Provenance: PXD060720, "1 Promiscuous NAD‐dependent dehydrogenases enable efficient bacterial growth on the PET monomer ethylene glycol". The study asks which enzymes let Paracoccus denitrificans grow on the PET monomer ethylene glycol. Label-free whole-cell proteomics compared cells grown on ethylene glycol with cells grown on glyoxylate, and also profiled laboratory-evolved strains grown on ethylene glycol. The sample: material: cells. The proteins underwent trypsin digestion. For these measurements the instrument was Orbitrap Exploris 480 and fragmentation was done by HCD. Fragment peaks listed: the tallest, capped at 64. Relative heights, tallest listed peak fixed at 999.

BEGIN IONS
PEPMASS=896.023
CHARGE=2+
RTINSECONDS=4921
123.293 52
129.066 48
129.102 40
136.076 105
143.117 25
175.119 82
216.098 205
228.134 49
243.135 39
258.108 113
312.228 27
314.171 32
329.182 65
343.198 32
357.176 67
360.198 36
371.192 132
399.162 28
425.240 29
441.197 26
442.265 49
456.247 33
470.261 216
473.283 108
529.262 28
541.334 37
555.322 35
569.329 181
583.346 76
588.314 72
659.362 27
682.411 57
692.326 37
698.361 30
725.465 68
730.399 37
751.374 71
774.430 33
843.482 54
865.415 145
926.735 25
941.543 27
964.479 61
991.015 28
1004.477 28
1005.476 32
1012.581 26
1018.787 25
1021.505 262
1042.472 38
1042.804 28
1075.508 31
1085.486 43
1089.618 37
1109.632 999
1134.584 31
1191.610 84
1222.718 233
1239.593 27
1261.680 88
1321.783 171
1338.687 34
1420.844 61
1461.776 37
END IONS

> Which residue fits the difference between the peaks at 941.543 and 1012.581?
The residue mass of alanine (A) is 71.037, which matches the gap of 71.038.

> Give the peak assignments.
175.119 (y1), 725.465 (y6), 941.543 (y8), 1012.581 (y9), 1109.632 (y10), 555.322 (y10++), 1222.718 (y11), 1321.783 (y12), 1420.844 (y13), 129.066 (b2), 258.108 (b3), 371.192 (b4), 470.261 (b5), 569.329 (b6), 682.411 (b7), 343.198 (a4), 442.265 (a5), 541.334 (a6), 228.134 (int VQ), 243.135 (int EI), 312.228 (int IVV), 314.171 (int AEI)

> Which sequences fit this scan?
GAEIVVLPASEPLIVQR [99%]

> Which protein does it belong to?
histidine kinase (Pden_2779, A1B5R9), residues 318 to 334.

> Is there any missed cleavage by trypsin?
No.